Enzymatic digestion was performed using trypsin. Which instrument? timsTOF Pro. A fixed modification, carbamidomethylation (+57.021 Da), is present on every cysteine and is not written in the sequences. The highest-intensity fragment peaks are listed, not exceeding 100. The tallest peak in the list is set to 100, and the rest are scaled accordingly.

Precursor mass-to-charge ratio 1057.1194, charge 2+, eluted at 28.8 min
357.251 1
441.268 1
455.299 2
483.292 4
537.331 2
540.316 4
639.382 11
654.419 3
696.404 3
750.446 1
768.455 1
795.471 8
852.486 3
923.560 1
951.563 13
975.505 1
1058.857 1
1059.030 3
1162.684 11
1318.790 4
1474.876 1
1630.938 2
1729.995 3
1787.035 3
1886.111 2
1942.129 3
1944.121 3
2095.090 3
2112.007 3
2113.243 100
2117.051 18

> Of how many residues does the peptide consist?
Residues: 23.

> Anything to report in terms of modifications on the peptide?
Modifications to report: none.

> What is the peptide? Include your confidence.
AVGVGVGVGVGVPSPLNPISPLK [very high]

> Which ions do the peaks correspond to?
357.251: y3
455.299: a6
483.292: b6
540.316: b7
639.382: b8
654.419: y6
696.404: b9
750.446: y7-H2O
768.455: y7
795.471: b10
852.486: b11
951.563: b12
1162.684: y11
1318.790: y13
1474.876: y15
1630.938: y17
1729.995: y18
1787.035: y19
1886.111: y20
2113.243: precursor

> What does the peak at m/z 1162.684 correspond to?
m/z 1162.684 is labelled y11, which refers to the last 11 residues (PSPLNPISPLK), charge 1+.